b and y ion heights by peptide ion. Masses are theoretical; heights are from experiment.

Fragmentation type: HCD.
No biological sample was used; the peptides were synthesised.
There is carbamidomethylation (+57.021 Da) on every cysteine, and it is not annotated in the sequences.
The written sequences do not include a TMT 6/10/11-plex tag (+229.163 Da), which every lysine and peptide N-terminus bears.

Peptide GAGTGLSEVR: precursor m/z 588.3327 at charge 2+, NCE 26
(175.119 25) <y1>
(274.187 99) <y2>
(287.192 4) <b1>
(358.229 5) <b2>
(415.250 3) <b3>
(490.262 2) <y4>
(516.298 4) <b4>
(573.319 6) <b5>
(686.403 10) <b6>
(818.437 6) <y8>
(889.474 3) <y9>
(902.478 100) <b8>
(1001.547 17) <b9>

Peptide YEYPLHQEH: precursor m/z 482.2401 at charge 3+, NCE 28
(156.077 29) <y1>
(275.622 19) <y4++>
(285.119 4) <y2>
(380.690 18) <y6++>
(393.234 9) <b1>
(413.178 12) <y3>
(462.222 5) <y7++>
(516.771 7) <b6++>
(522.276 80) <b2>
(550.237 45) <y4>
(580.801 8) <b7++>
(645.322 13) <b8++>
(663.321 15) <y5>
(685.339 100) <b3>
(760.374 17) <y6>
(782.392 4) <b4>
(895.476 25) <b5>
(923.437 1) <y7>
(1032.535 1) <b6>

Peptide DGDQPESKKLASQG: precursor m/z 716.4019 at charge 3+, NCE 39
(204.098 2) <y2>
(291.130 2) <y3>
(345.197 41) <b1>
(402.219 3) <b2>
(517.246 100) <b3>
(638.903 15) <y8++>
(645.304 27) <b4>
(658.348 7) <b8++>
(751.951 16) <y10++>
(815.980 20) <y11++>
(832.509 9) <y6>
(836.977 6) <b9++>
(871.399 8) <b6>
(902.004 12) <y13++>

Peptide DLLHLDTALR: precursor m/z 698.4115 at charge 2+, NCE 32
(175.119 50) <y1>
(288.203 4) <y2>
(345.197 41) <b1>
(359.240 2) <y3>
(411.258 3) <b5++>
(413.233 2) <y7++>
(458.281 41) <b2>
(460.288 100) <y4>
(468.771 44) <b6++>
(469.775 4) <y8++>
(519.295 14) <b7++>
(526.317 3) <y9++>
(554.814 19) <b8++>
(571.365 62) <b3>
(575.315 8) <y5>
(611.356 9) <b9++>
(688.399 15) <y6>
(708.424 22) <b4>
(821.508 11) <b5>
(825.458 27) <y7>
(936.535 66) <b6>
(938.542 22) <y8>
(1037.583 6) <b7>
(1051.626 20) <y9>
(1108.620 10) <b8>
(1221.704 16) <b9>

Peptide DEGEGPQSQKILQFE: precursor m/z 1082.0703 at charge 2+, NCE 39
(148.060 9) <y1>
(295.129 10) <y2>
(345.197 100) <b1>
(474.240 53) <b2>
(531.261 32) <b3>
(660.304 63) <b4>
(717.325 36) <b5>
(757.896 86) <b10++>
(814.438 31) <b11++>
(870.980 17) <b12++>
(935.010 12) <b13++>
(942.437 20) <b7>
(1006.613 7) <y6>
(1008.544 1) <b14++>
(1029.469 12) <b8>
(1134.672 2) <y7>
(1157.527 18) <b9>
(1221.704 4) <y8>
(1446.815 2) <y10>
(1503.837 2) <y11>
(1514.785 2) <b10>

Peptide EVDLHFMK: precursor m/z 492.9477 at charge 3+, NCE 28
(327.696 3) <y3++>
(359.213 2) <b1>
(376.276 25) <y1>
(396.225 47) <y4++>
(412.229 100) <b5++>
(452.767 70) <y5++>
(458.281 1) <b2>
(485.763 15) <b6++>
(507.316 40) <y2>
(551.284 1) <b7++>
(573.308 49) <b3>
(654.385 40) <y3>
(686.392 29) <b4>
(823.451 2) <b5>

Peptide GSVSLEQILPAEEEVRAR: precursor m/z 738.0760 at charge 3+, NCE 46
(175.119 20) <y1>
(246.156 13) <y2>
(251.166 6) <y4++>
(287.192 9) <b1>
(315.688 3) <y5++>
(374.224 29) <b2>
(380.209 3) <y6++>
(402.257 2) <y3>
(473.292 40) <b3>
(480.249 2) <y8++>
(501.326 6) <y4>
(528.775 10) <y9++>
(560.324 100) <b4>
(585.317 2) <y10++>
(630.368 3) <y5>
(673.408 57) <b5>
(759.411 3) <y6>
(802.451 53) <b6>
(888.453 1) <y7>
(930.509 28) <b7>
(959.490 2) <y8>
(1043.593 2) <b8>
(1056.543 6) <y9>
(1169.627 1) <y10>

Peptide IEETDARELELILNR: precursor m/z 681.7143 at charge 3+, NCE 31
(175.119 5) <y1>
(343.254 2) <b1>
(402.246 2) <y3>
(472.297 2) <b2>
(515.330 1) <y4>
(522.780 2) <b7++>
(587.301 1) <b8++>
(601.339 3) <b3>
(613.864 100) <y10++>
(628.414 3) <y5>
(708.364 3) <b10++>
(721.902 3) <y12++>
(757.457 2) <y6>
(764.906 3) <b11++>
(786.423 1) <y13++>
(817.414 33) <b5>
(821.448 3) <b12++>
(850.944 2) <y14++>
(870.541 1) <y7>
(877.991 2) <b13++>
(935.012 3) <b14++>
(999.583 2) <y8>

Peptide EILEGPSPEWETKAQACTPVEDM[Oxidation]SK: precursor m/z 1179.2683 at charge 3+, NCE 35
(359.213 66) <b1>
(376.276 32) <y1>
(463.308 18) <y2>
(472.297 68) <b2>
(525.771 5) <y7++>
(585.381 59) <b3>
(610.343 23) <y3>
(714.424 100) <b4>
(725.370 9) <y4>
(771.445 41) <b5>
(854.413 7) <y5>
(953.481 5) <y6>
(955.530 34) <b7>
(970.005 2) <y13++>
(978.030 30) <b13++>
(1013.549 27) <b14++>
(1020.529 7) <y14++>
(1050.534 20) <y7>
(1077.578 48) <b15++>
(1113.096 30) <b16++>
(1151.582 14) <y8>
(1181.625 20) <b9>
(1193.112 20) <b17++>
(1243.635 23) <b18++>
(1291.138 9) <y18++>
(1311.612 7) <y9>
(1341.696 11) <b20++>
(1382.649 9) <y10>
(1406.217 5) <b21++>
(1411.691 11) <y21++>
(1463.731 11) <b22++>
(1496.747 9) <b11>
(1581.745 5) <y12>

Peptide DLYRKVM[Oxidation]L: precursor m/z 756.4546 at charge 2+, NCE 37
(345.197 100) <b1>
(458.281 39) <b2>
(527.818 22) <y6++>
(567.855 56) <b5++>
(584.360 89) <y7++>
(617.390 78) <b6++>
(621.345 28) <b3>
(690.907 39) <b7++>
(777.446 33) <b4>